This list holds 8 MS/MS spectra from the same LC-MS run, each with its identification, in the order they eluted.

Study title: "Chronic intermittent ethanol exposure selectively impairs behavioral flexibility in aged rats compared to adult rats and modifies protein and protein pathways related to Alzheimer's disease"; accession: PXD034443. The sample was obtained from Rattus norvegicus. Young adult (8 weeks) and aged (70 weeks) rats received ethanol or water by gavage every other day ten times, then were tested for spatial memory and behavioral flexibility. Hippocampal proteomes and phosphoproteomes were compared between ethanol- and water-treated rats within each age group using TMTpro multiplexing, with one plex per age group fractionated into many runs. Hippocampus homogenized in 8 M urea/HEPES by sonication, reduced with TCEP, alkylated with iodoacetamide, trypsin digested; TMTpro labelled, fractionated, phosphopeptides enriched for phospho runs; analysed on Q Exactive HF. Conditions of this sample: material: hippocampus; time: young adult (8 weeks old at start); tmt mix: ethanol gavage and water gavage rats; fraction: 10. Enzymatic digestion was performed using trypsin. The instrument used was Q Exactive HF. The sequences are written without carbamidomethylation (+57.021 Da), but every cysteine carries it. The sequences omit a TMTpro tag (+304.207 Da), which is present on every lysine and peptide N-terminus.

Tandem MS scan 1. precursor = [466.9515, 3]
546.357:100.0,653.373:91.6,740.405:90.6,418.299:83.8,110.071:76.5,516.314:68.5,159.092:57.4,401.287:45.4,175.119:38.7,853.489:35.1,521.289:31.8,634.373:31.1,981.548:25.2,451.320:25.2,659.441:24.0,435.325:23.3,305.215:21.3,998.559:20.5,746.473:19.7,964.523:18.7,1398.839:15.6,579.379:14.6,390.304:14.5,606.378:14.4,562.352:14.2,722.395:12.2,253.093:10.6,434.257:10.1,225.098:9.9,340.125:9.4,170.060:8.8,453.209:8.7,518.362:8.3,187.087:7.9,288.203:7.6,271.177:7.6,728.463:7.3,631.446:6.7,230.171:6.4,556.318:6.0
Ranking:
1. LQLSHDLLR [0.99]
Formula: C56[13C]7H108N16[15N]2O17
Matched intensity: 78%
Neutral mass: 1397.833 Da
Annotated peaks:
546.357:100.0 b2,653.373:91.6 y5,740.405:90.6 y6,418.299:83.8 b1,110.071:76.5 imm H,516.314:68.5 y4,159.092:57.4 ?,401.287:45.4 y3,175.119:38.7 y1,853.489:35.1 y7,521.289:31.8 ?,634.373:31.1 ?,981.548:25.2 y8,451.320:25.2 ?,659.441:24.0 b3,435.325:23.3 ?,305.215:21.3 cleaved tag,998.559:20.5 b6,746.473:19.7 b4,964.523:18.7 y8-NH3,1398.839:15.6 p,579.379:14.6 ?,390.304:14.5 a1,606.378:14.4 ?,562.352:14.2 ?,722.395:12.2 y6-H2O,253.093:10.6 int(HD),434.257:10.1 ?,225.098:9.9 int(SH),340.125:9.4 int(SHD),170.060:8.8 ?,453.209:8.7 int(LSHD),518.362:8.3 a2,187.087:7.9 ?,288.203:7.6 y2,271.177:7.6 y2-NH3,728.463:7.3 b4-H2O,631.446:6.7 a3,230.171:6.4 ?,556.318:6.0 ?

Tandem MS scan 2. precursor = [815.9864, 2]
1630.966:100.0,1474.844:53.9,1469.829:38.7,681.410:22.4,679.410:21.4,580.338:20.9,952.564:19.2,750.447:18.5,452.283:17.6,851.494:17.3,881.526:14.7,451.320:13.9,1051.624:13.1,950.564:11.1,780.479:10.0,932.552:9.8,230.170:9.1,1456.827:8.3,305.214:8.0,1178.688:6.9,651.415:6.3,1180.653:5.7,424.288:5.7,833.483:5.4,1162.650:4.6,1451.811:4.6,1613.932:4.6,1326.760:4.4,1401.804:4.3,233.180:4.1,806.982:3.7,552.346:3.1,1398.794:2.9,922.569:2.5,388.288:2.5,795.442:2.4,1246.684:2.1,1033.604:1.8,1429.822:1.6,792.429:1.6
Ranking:
1. FQVATVTEK [0.99]
Formula: C62[13C]14H125N13[15N]4O21
Matched intensity: 68%
Neutral mass: 1629.958 Da
Annotated peaks:
1630.966:100.0 p,1474.844:53.9 ?,1469.829:38.7 ?,681.410:22.4 y3,679.410:21.4 b3,580.338:20.9 b2,952.564:19.2 y6,750.447:18.5 b4,452.283:17.6 b1,851.494:17.3 b5,881.526:14.7 y5,451.320:13.9 y1,1051.624:13.1 ?,950.564:11.1 b6,780.479:10.0 y4,932.552:9.8 b6-H2O,230.170:9.1 ?,1456.827:8.3 ?,305.214:8.0 cleaved tag,1178.688:6.9 ?,651.415:6.3 a3,1180.653:5.7 b8,424.288:5.7 a1,833.483:5.4 b5-H2O,1162.650:4.6 b8-H2O,1451.811:4.6 ?,1613.932:4.6 ?,1326.760:4.4 ?,1401.804:4.3 ?,233.180:4.1 ?,806.982:3.7 p-H2O++,552.346:3.1 a2,1398.794:2.9 ?,922.569:2.5 a6,388.288:2.5 ?,795.442:2.4 ?,1246.684:2.1 ?,1033.604:1.8 b7-H2O,1429.822:1.6 ?,792.429:1.6 ?

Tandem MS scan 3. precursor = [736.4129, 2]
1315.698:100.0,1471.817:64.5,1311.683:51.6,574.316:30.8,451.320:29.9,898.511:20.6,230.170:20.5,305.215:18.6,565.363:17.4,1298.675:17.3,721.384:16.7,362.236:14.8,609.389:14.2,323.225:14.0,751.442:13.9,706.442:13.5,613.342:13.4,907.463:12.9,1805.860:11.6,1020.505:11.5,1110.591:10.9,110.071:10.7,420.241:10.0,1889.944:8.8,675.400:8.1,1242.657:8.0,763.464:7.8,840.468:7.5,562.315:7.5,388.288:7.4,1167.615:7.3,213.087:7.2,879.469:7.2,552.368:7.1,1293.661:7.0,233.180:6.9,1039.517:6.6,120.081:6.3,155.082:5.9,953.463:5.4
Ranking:
1. GPDFWNK [0.99]
Formula: C57[13C]14H104N12[15N]4O17
Matched intensity: 40%
Neutral mass: 1470.811 Da
Annotated peaks:
1315.698:100.0 ?,1471.817:64.5 p,1311.683:51.6 ?,574.316:30.8 b3,451.320:29.9 y1,898.511:20.6 y4,230.170:20.5 ?,305.215:18.6 cleaved tag,565.363:17.4 y2,1298.675:17.3 ?,721.384:16.7 b4,362.236:14.8 b1,609.389:14.2 ?,323.225:14.0 ?,751.442:13.9 y3,706.442:13.5 ?,613.342:13.4 ?,907.463:12.9 b5,1805.860:11.6 ?,1020.505:11.5 ?,1110.591:10.9 y6,110.071:10.7 ?,420.241:10.0 ?,1889.944:8.8 ?,675.400:8.1 ?,1242.657:8.0 ?,763.464:7.8 ?,840.468:7.5 ?,562.315:7.5 ?,388.288:7.4 ?,1167.615:7.3 ?,213.087:7.2 ?,879.469:7.2 a5,552.368:7.1 ?,1293.661:7.0 ?,233.180:6.9 ?,1039.517:6.6 ?,120.081:6.3 imm F,155.082:5.9 ?,953.463:5.4 ?
Probable co-eluting peptide: GEAIETDDTMGGIPAVNGR, 3+, precursor 736.37. Ions: b3 = 562.315; y6 = 613.342; b4 = 675.400; y9 = 840.468

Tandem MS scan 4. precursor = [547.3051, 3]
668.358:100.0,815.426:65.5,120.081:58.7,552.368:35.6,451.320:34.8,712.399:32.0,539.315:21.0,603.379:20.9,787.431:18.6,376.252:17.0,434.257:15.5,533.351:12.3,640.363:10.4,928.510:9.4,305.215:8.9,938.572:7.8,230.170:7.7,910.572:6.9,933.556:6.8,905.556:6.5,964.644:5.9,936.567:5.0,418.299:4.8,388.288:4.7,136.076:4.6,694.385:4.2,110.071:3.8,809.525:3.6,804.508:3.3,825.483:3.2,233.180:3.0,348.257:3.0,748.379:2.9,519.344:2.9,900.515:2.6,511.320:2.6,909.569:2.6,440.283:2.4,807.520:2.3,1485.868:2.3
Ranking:
1. AYEFLCTK [0.99]
Formula: C63[13C]14H120N12[15N]4O20S
Matched intensity: 76%
Neutral mass: 1638.893 Da
Annotated peaks:
668.358:100.0 b3,815.426:65.5 b4,120.081:58.7 imm F,552.368:35.6 y2,451.320:34.8 y1,712.399:32.0 y3,539.315:21.0 b2,603.379:20.9 ?,787.431:18.6 a4,376.252:17.0 b1,434.257:15.5 ?,533.351:12.3 ?,640.363:10.4 a3,928.510:9.4 b5,305.215:8.9 cleaved tag,938.572:7.8 ?,230.170:7.7 ?,910.572:6.9 ?,933.556:6.8 ?,905.556:6.5 ?,964.644:5.9 ?,936.567:5.0 ?,418.299:4.8 ?,388.288:4.7 ?,136.076:4.6 imm Y,694.385:4.2 y3-H2O,110.071:3.8 ?,809.525:3.6 ?,804.508:3.3 ?,825.483:3.2 y4,233.180:3.0 ?,348.257:3.0 a1,748.379:2.9 ?,519.344:2.9 ?,900.515:2.6 a5,511.320:2.6 a2,909.569:2.6 ?,440.283:2.4 ?,807.520:2.3 ?,1485.868:2.3 ?

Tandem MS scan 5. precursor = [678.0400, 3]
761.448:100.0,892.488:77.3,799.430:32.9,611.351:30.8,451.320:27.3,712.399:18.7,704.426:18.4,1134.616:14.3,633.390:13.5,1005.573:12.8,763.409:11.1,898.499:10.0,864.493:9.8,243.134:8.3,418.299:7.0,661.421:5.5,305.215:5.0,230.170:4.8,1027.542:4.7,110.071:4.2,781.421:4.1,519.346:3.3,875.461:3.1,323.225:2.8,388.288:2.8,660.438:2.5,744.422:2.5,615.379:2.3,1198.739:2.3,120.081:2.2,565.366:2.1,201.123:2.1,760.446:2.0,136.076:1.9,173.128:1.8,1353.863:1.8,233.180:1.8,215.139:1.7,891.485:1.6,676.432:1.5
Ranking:
1. LTNAGMLEVSTCK [0.99]
Formula: C74[13C]14H152N18[15N]4O27S2
Matched intensity: 89%
Neutral mass: 2031.098 Da
Annotated peaks:
761.448:100.0 b5,892.488:77.3 b6,799.430:32.9 y4,611.351:30.8 y2,451.320:27.3 y1,712.399:18.7 y3,704.426:18.4 b4,1134.616:14.3 b8,633.390:13.5 b3,1005.573:12.8 b7,763.409:11.1 ?,898.499:10.0 y5,864.493:9.8 a6,243.134:8.3 int(LE),418.299:7.0 b1,661.421:5.5 ?,305.215:5.0 cleaved tag,230.170:4.8 ?,1027.542:4.7 y6,110.071:4.2 ?,781.421:4.1 y4-H2O,519.346:3.3 b2,875.461:3.1 b6-NH3,323.225:2.8 ?,388.288:2.8 ?,660.438:2.5 ?,744.422:2.5 b5-NH3,615.379:2.3 b3-H2O,1198.739:2.3 ?,120.081:2.2 ?,565.366:2.1 ?,201.123:2.1 ?,760.446:2.0 ?,136.076:1.9 ?,173.128:1.8 ?,1353.863:1.8 ?,233.180:1.8 ?,215.139:1.7 int(LE-CO),891.485:1.6 ?,676.432:1.5 a4

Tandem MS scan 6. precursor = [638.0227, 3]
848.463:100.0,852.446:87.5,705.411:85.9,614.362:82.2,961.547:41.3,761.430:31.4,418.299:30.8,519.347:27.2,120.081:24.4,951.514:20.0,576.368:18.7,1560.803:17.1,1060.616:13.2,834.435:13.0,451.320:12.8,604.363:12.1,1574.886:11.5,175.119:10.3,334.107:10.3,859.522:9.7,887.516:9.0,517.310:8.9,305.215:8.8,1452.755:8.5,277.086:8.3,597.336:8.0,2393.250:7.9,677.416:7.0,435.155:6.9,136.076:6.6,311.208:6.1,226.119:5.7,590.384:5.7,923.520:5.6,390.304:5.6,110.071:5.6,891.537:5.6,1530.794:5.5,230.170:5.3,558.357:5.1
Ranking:
1. ITGEM(ox)VLSFPAGITR [0.99]
Formula: C79[13C]7H143N19[15N]2O25S
Matched intensity: 85%
Neutral mass: 1911.046 Da
Annotated peaks:
848.463:100.0 y8,852.446:87.5 b5,705.411:85.9 b4,614.362:82.2 y6,961.547:41.3 y9,761.430:31.4 y7,418.299:30.8 b1,519.347:27.2 b2,120.081:24.4 imm F,951.514:20.0 b6,576.368:18.7 b3,1560.803:17.1 ?,1060.616:13.2 y10,834.435:13.0 b5-H2O,451.320:12.8 ?,604.363:12.1 ?,1574.886:11.5 ?,175.119:10.3 y1,334.107:10.3 int(GEM(ox)),859.522:9.7 ?,887.516:9.0 b6-CH4SO,517.310:8.9 y5,305.215:8.8 cleaved tag,1452.755:8.5 ?,277.086:8.3 int(EM(ox)),597.336:8.0 y6-NH3,2393.250:7.9 ?,677.416:7.0 a4,435.155:6.9 int(TGEM(ox)),136.076:6.6 ?,311.208:6.1 ?,226.119:5.7 int(PAG),590.384:5.7 ?,923.520:5.6 a6,390.304:5.6 a1,110.071:5.6 ?,891.537:5.6 ?,1530.794:5.5 ?,230.170:5.3 ?,558.357:5.1 b3-H2O

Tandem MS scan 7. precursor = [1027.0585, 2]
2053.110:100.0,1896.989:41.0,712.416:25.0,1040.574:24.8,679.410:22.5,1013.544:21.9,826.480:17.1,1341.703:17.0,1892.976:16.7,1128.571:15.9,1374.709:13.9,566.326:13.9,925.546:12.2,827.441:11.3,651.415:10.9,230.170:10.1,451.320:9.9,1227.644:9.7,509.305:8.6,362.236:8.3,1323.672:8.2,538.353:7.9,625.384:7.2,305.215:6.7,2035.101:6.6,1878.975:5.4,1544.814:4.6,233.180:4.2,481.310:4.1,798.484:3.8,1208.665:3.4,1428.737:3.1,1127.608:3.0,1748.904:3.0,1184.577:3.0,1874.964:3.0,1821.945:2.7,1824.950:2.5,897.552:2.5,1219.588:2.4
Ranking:
1. GFGIFVDSVDSSSK [0.99]
Formula: C80[13C]14H147N17[15N]4O29
Matched intensity: 78%
Neutral mass: 2052.102 Da
Annotated peaks:
2053.110:100.0 p,1896.989:41.0 ?,712.416:25.0 y4,1040.574:24.8 b7,679.410:22.5 b4,1013.544:21.9 y7,826.480:17.1 b5,1341.703:17.0 b10,1892.976:16.7 ?,1128.571:15.9 y8,1374.709:13.9 y10,566.326:13.9 b3,925.546:12.2 b6,827.441:11.3 y5,651.415:10.9 a4,230.170:10.1 ?,451.320:9.9 y1,1227.644:9.7 y9,509.305:8.6 b2,362.236:8.3 b1,1323.672:8.2 ?,538.353:7.9 y2,625.384:7.2 y3,305.215:6.7 cleaved tag,2035.101:6.6 ?,1878.975:5.4 ?,1544.814:4.6 y12,233.180:4.2 ?,481.310:4.1 a2,798.484:3.8 a5,1208.665:3.4 b9-H2O,1428.737:3.1 b11,1127.608:3.0 b8,1748.904:3.0 ?,1184.577:3.0 ?,1874.964:3.0 ?,1821.945:2.7 ?,1824.950:2.5 ?,897.552:2.5 a6,1219.588:2.4 ?

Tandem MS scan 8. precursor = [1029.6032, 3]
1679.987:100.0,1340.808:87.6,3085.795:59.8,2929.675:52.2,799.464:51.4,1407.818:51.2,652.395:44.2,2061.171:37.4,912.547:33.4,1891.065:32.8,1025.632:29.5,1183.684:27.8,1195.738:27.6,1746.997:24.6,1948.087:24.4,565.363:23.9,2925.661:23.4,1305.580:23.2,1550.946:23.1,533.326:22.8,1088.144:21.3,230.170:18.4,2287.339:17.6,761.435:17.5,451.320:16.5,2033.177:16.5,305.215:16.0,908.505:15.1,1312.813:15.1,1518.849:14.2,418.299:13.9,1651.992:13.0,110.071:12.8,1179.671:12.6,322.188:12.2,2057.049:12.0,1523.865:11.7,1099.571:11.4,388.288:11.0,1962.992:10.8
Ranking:
1. LDVEFKPLEPDGILLFSGGK [0.99]
Formula: C126[13C]21H235N25[15N]6O39
Matched intensity: 59%
Neutral mass: 3085.788 Da
Annotated peaks:
1679.987:100.0 b9,1340.808:87.6 b6,3085.795:59.8 ?,2929.675:52.2 ?,799.464:51.4 y5,1407.818:51.2 y11,652.395:44.2 y4,2061.171:37.4 ?,912.547:33.4 y6,1891.065:32.8 ?,1025.632:29.5 y7,1183.684:27.8 ?,1195.738:27.6 y9,1746.997:24.6 y14,1948.087:24.4 ?,565.363:23.9 y3,2925.661:23.4 ?,1305.580:23.2 ?,1550.946:23.1 b8,533.326:22.8 b2,1088.144:21.3 ?,230.170:18.4 ?,2287.339:17.6 ?,761.435:17.5 b4,451.320:16.5 y1,2033.177:16.5 ?,305.215:16.0 cleaved tag,908.505:15.1 b5,1312.813:15.1 a6,1518.849:14.2 y12-H2O,418.299:13.9 b1,1651.992:13.0 a9,110.071:12.8 ?,1179.671:12.6 ?,322.188:12.2 ?,2057.049:12.0 ?,1523.865:11.7 ?,1099.571:11.4 ?,388.288:11.0 ?,1962.992:10.8 ?